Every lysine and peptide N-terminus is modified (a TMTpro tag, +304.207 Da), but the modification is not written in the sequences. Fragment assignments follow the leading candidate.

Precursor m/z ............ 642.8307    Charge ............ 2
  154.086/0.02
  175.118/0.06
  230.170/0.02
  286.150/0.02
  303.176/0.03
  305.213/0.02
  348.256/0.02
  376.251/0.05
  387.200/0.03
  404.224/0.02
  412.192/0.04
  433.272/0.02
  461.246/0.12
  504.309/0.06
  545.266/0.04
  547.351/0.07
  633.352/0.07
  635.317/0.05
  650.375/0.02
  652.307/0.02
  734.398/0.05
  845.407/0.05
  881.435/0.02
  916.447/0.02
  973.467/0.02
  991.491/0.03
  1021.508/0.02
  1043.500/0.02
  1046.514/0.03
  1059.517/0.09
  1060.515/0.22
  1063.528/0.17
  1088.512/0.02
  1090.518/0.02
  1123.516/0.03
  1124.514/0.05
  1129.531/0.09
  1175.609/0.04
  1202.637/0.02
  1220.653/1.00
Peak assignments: 175.118 -> y1 +R; 303.176 -> y2 +Q; 404.224 -> y3 +T; 652.307 -> y5 +TM[Oxidation]; 376.251 -> b1 +A; 433.272 -> b2 +G; 504.309 -> b3 +A; 633.352 -> b4 +E; 734.398 -> b5 +T; 881.435 -> b6 +M[Oxidation]; 286.150 -> y2-NH3; 387.200 -> y3-NH3; 845.407 -> y8-CH4SO; 348.256 -> a1; 305.213 -> cleaved tag
Peptide candidates:
1. AGAETM[Oxidation]TQR - 99%
Mods: oxidation on M6
Molecular formula: C45[13C]7H90N14[15N]2O19S
Calculated mass: 1283.6464 Da
Matched intensity: 18%
Backbone bonds with an ion: 8 of 8
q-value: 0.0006
Precursor neutral mass: 1283.647 Da
Specificity: one end was not made by the enzyme
Order not shown by the fragments: none

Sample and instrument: Organism(s): Mus musculus. Proteomic atlas of aging across eight mouse tissues (aorta, brain, heart, kidney, liver, lung, gastrocnemius muscle, abdominal skin) from male mice aged 6, 15, 24 and 30 months, with 4 biological replicates per age. Whole-tissue lysates and, for five tissues, a low-soluble protein-enriched fraction were analysed with TMT16plex labelling, so each multiplexed run combines all ages. Recorded for this sample: strain: C57BL/6J; genotype: wild type; mixed in run: ages 6, 15, 24 and 30 months. The peptides come from proteins digested with trypsin. The spectra were recorded on Orbitrap Fusion Lumos.